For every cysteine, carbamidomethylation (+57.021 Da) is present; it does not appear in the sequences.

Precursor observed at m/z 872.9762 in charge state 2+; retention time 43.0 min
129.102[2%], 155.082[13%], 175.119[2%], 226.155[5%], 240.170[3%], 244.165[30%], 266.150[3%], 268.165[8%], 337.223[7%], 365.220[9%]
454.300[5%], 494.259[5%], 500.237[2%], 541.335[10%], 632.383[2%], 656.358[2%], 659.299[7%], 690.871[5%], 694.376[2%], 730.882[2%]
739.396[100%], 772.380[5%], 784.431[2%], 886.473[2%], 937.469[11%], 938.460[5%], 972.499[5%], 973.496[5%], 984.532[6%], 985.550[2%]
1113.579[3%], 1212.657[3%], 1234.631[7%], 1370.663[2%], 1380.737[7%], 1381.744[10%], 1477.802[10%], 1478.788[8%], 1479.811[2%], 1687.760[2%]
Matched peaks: y2 +PK = 244.17; y4 +PL = 454.30; y5 +S = 541.34; y6 +D = 656.36; y7 +Q = 784.43; y9 +SI = 984.53; y10 +E = 1113.58; y11 +V = 1212.66; y13 +PA = 1380.74; y13^2 = 690.87; y14 +P = 1477.80; y14^2 = 739.40; b2 +PG = 155.08; b3 +I = 268.17; b4 +P = 365.22; b7 +PAV = 632.38; y1-18 = 129.10; y2-18 = 226.16; y14-17^2 = 730.88; a3 = 240.17; a4 = 337.22; int(PPA) = 266.15; int(PPAVE) = 494.26; y13 iso1 = 1381.74
What it could be:
  PGIPPAVESIQDSPLPK - 0.99
Modifications: none
Precursor mass error: -1.6 ppm
Intensity explained: 78%
Bond coverage: 11 of 16
Species: Homo sapiens
Measured neutral mass: 1743.938 Da

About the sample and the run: Sample from Homo sapiens. Peptides were fragmented with HCD.